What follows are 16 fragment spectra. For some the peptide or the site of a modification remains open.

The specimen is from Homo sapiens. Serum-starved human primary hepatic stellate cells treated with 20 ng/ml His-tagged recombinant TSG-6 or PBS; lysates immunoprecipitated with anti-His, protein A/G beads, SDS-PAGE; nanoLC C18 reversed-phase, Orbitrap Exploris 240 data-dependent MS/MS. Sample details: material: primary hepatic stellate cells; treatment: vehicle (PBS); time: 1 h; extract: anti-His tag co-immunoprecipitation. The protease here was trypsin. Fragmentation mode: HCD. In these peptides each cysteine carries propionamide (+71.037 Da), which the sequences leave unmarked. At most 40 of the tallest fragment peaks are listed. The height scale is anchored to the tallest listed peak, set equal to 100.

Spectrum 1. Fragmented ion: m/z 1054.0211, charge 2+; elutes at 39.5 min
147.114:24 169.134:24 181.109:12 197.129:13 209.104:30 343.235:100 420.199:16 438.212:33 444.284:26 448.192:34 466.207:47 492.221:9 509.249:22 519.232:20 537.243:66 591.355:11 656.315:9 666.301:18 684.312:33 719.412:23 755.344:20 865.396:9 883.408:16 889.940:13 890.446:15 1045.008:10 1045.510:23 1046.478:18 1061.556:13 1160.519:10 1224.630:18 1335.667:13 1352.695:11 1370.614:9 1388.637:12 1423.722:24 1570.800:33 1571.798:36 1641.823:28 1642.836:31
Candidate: EGAAHAFAQYNLDQFTPVK, probability 0.99
Monoisotopic mass: 2106.0171 Da | Precursor mass error: +5.0 ppm | Source protein: F-actin-capping protein subunit alpha-2 (CAPZA2, P47755) | Order not shown by the fragments: E1-A4, L12-D13, P17-V18
Peak labels: 147.114: y1 | 169.134: internal PV-CO | 181.109: internal AH-CO | 197.129: internal PV | 209.104: internal AH | 343.235: y3 | 438.212: a5 | 444.284: y4 | 448.192: b5-H2O | 466.207: b5 | 509.249: a6 | 519.232: b6-H2O | 537.243: b6 | 591.355: y5 | 656.315: a7 | 666.301: b7-H2O | 684.312: b7 | 719.412: y6 | 755.344: b8 | 865.396: b9-H2O | 883.408: b9 | 889.940: y15^2+ | 890.446: y15^2+ M+1 | 1045.008: precursor-H2O^2+ | 1045.510: precursor-NH3^2+ | 1046.478: b10 | 1061.556: y9 | 1160.519: b11 | 1224.630: y10 | 1335.667: y11-NH3 | 1352.695: y11 | 1370.614: b13-H2O | 1388.637: b13 | 1423.722: y12 | 1570.800: y13 | 1571.798: y13 M+1 | 1641.823: y14 | 1642.836: y14 M+1

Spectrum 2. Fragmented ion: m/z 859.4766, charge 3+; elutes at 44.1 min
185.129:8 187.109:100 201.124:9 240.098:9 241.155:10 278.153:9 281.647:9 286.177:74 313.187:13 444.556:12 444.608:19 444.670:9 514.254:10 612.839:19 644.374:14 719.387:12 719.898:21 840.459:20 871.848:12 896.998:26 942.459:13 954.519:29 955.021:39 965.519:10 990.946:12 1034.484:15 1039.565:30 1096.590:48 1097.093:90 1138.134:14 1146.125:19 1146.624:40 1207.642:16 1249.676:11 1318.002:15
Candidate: SVVVNGIDLLENVPPRTENELLR, probability 0.90
Monoisotopic mass: 2575.3970 Da | Precursor mass error: +4.3 ppm | Source protein: Coronin-2B (CORO2B, Q9UQ03) | Order not shown by the fragments: S1-V2, G6-I7, L10-E11, N12-V13, P14-E18, N19-R23
Peak labels: 187.109: b2 | 286.177: b3 | 313.187: internal VVN | 612.839: y10^2+ | 644.374: y5 | 719.387: y12^2+ | 840.459: y14^2+ | 896.998: y15^2+ | 954.519: y16^2+ | 955.021: y16^2+ M+1 | 1039.565: y18^2+ | 1096.590: y19^2+ | 1097.093: y19^2+ M+1 | 1146.125: y20^2+ | 1146.624: y20^2+ M+1 | 1207.642: y10-NH3

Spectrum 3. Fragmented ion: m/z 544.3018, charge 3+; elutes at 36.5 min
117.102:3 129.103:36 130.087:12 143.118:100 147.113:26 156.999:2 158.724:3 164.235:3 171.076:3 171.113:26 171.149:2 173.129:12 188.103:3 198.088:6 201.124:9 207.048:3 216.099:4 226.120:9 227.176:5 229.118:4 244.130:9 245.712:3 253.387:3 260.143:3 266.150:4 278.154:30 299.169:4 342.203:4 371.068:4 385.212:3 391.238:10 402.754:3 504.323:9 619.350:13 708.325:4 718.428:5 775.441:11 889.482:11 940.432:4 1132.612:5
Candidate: AVQSLDKNGVDLLMK, probability 0.99
Monoisotopic mass: 1629.8760 Da | Precursor mass error: +4.6 ppm | Source protein: Actin-related protein 2/3 complex subunit 5 (ARPC5, O15511) | Order not shown by the fragments: A1-V2, S4-L5, D6-K7, G9-V10
Peak labels: 129.103: y1-H2O | 130.087: y1-NH3 | 143.118: a2 | 147.113: y1 | 171.113: b2 | 173.129: internal SL-CO | 188.103: internal QS-CO | 198.088: internal QS-H2O | 201.124: internal SL | 216.099: internal QS | 227.176: internal LL | 229.118: internal LD | 244.130: internal DK | 260.143: y2-H2O | 278.154: y2 | 299.169: b3 | 342.203: internal DLL | 385.212: internal GVDL | 391.238: y3 | 504.323: y4 | 619.350: y5 | 775.441: y7 | 889.482: y8 | 1132.612: y10

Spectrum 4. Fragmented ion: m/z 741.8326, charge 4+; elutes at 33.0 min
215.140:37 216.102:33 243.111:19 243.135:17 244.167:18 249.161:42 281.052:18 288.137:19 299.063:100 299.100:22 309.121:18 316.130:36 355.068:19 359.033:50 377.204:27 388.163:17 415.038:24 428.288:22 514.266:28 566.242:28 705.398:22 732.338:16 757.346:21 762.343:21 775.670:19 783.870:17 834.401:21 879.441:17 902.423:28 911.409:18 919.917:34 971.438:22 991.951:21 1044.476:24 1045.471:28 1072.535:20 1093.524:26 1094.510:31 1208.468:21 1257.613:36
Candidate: none found

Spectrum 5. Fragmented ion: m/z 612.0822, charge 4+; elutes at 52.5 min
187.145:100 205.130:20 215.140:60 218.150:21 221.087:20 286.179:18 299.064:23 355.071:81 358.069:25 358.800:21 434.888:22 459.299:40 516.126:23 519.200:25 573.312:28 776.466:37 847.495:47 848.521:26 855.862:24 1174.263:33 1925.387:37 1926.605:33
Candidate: unknown

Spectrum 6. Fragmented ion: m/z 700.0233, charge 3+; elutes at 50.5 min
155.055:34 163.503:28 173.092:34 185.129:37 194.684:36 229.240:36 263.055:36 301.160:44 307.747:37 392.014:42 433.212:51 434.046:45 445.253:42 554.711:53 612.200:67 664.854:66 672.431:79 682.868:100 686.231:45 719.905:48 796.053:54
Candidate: no peptide assigned

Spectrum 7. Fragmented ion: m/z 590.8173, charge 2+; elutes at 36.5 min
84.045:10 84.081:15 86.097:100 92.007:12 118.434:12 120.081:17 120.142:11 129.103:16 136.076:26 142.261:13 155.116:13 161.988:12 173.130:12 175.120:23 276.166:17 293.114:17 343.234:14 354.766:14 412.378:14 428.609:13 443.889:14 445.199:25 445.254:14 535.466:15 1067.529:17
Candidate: no confident match

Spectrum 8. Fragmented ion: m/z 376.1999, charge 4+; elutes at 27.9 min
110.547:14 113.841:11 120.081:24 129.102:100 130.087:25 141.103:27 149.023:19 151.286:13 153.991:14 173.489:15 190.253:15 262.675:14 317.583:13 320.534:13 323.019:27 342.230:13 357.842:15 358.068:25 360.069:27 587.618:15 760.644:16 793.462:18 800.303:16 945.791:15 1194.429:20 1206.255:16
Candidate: none found

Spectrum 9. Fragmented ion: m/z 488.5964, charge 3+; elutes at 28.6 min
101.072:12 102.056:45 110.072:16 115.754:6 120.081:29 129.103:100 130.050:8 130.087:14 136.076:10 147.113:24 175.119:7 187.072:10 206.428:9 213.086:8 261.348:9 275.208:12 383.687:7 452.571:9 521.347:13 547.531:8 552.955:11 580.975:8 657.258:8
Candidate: no reliable match

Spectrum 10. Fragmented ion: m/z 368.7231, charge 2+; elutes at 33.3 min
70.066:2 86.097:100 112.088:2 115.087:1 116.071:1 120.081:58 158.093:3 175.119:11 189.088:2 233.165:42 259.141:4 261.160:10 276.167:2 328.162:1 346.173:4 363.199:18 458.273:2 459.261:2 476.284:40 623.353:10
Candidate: no confident match

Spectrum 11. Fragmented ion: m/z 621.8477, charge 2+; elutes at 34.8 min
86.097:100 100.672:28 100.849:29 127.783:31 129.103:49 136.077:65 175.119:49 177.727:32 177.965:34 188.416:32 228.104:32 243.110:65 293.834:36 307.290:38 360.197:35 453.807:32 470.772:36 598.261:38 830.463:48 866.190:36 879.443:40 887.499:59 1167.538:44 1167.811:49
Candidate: unassigned

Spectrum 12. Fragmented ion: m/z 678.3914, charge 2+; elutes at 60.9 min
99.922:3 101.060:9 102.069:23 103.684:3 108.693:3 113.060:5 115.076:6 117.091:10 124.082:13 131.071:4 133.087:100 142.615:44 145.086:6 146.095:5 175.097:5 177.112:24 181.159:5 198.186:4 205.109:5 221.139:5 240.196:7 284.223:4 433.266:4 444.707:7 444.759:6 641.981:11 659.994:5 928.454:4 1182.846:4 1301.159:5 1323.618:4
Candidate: unassigned

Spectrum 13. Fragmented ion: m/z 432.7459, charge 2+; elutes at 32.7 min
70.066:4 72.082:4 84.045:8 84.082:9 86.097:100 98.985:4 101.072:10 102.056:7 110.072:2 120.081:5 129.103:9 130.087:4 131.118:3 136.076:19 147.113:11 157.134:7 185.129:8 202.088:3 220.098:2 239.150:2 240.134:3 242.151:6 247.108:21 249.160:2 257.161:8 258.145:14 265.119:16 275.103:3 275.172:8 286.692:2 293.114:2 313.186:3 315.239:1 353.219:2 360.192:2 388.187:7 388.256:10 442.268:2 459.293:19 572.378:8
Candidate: EYLALQK, probability 0.90
Monoisotopic mass: 863.4753 Da | Precursor mass error: +2.3 ppm | Source protein: La-related protein 7 (LARP7, Q4G0J3) | Order not shown by the fragments: E1-Y2
Peak labels: 84.045: immonium E-H2O | 84.082: immonium K-NH3 | 86.097: immonium L/I | 101.072: immonium Q | 102.056: a1 | 129.103: y1-H2O | 130.087: y1-NH3 | 136.076: immonium Y | 147.113: y1 | 157.134: internal LA-CO | 185.129: internal LA | 242.151: internal LQ | 257.161: y2-H2O | 258.145: y2-NH3 | 265.119: a2 | 275.103: b2-H2O | 275.172: y2 | 286.692: y5^2+ | 293.114: b2 | 313.186: internal ALQ | 388.187: b3-H2O | 388.256: y3 | 442.268: y4-NH3 | 459.293: y4 | 572.378: y5

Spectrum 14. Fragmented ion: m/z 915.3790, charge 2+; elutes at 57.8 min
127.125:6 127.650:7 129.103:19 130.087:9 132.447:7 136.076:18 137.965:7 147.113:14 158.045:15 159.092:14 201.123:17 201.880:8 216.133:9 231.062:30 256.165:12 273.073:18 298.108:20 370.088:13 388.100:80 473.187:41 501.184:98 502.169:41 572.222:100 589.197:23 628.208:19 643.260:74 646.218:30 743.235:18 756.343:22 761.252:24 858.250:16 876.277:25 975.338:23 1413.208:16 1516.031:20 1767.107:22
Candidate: no reliable match

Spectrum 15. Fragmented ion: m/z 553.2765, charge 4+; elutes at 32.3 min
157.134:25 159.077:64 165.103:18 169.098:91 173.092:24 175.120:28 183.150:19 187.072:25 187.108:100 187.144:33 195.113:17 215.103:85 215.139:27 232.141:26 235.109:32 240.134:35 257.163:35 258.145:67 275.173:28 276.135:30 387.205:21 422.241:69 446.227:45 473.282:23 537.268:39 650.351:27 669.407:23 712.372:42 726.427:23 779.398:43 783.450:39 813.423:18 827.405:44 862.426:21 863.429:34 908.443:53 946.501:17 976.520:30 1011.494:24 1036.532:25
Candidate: VDAENRLQTM(ox)KEELDFQK, probability 0.90
Monoisotopic mass: 2209.0685 Da | Precursor mass error: +3.8 ppm | Source protein: Prelamin-A/C (LMNA, P02545) | Order not shown by the fragments: V1-D2, A3-M10, Q17-K18
Peak labels: 187.108: a2 | 215.103: b2 | 257.163: y2-H2O | 258.145: a3 | 275.173: y2 | 422.241: y3 | 537.268: y4 | 650.351: y5 | 779.398: y6 | 908.443: y7 | 1036.532: y8

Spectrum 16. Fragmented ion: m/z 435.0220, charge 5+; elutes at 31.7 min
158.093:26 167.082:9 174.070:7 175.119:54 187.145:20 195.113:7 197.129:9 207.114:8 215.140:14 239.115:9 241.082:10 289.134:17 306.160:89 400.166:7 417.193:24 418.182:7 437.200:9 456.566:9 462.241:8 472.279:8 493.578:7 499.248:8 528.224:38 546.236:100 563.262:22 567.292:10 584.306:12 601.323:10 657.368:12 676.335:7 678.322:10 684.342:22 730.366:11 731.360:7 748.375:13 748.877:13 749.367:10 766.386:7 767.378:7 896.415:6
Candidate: KTLEEEAKTHEAQIQEMR, probability 0.99
Monoisotopic mass: 2170.0688 Da | Precursor mass error: +2.2 ppm | Source protein: Myosin-9 (MYH9, P35579) | Order not shown by the fragments: K1-E4, A7-H10, E11-A12, Q15-E16
Peak labels: 158.093: y1-NH3 | 175.119: y1 | 187.145: internal TL-CO | 197.129: internal TL-H2O | 215.140: internal TL | 239.115: internal TH | 289.134: y2-NH3 | 306.160: y2 | 417.193: y3-H2O | 418.182: y3-NH3 | 456.566: b12^3+ | 472.279: b4 | 499.248: b13^3+ | 546.236: y4-NH3 | 563.262: y4 | 584.306: b10^2+ | 601.323: b5 | 684.342: b12^2+ | 730.366: b6 | 748.375: b13^2+ | 748.877: b13^2+ M+1